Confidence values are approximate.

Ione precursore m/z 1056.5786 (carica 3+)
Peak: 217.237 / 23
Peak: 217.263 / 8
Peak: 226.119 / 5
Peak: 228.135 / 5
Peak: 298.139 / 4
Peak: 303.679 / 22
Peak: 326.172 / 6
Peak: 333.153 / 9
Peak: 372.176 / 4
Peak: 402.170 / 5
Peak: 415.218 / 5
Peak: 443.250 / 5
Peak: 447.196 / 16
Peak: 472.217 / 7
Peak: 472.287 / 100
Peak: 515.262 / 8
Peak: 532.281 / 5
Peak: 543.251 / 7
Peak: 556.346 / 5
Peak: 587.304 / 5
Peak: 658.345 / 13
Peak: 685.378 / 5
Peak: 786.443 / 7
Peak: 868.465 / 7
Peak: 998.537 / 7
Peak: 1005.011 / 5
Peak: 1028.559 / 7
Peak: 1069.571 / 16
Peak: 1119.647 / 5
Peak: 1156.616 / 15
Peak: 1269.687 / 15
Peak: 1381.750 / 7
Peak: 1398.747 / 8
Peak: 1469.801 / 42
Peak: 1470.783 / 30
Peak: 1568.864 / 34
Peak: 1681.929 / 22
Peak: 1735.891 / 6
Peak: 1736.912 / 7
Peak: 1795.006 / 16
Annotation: 472.29 [y4]; 1469.80 [y13]; 1568.86 [y14]; 1681.93 [y15]; 1795.01 [y16]; 447.20 [b4]; 1156.62 [y10]; 1269.69 [y11]; 658.35 [y6]; 333.15 [b3]; 1398.75 [y12]; 1381.75 [y12-NH3]; 1028.56 [y9]; 786.44 [y7]; 543.25 [b5-NH3]; 587.30 [y5]; 228.14 [y4-NH3^2]; 372.18 [internal-IEE]
Putative IDs:
- FGQNIEELLETVLLVAEIQELKADPTVR (confidence 90%)
Elemental formula: C142H235N35O46 | Intensity explained: 63% | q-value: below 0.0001 | Stretches of unproven order: F1-Q3, I5-V12, E20-L21, P25-R28

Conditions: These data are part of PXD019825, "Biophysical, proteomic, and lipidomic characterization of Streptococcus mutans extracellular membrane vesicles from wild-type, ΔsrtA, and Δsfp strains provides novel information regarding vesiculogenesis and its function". The sample was obtained from Streptococcus mutans serotype C. Enzyme used for proteolysis: trypsin. The data come from Q Exactive HF.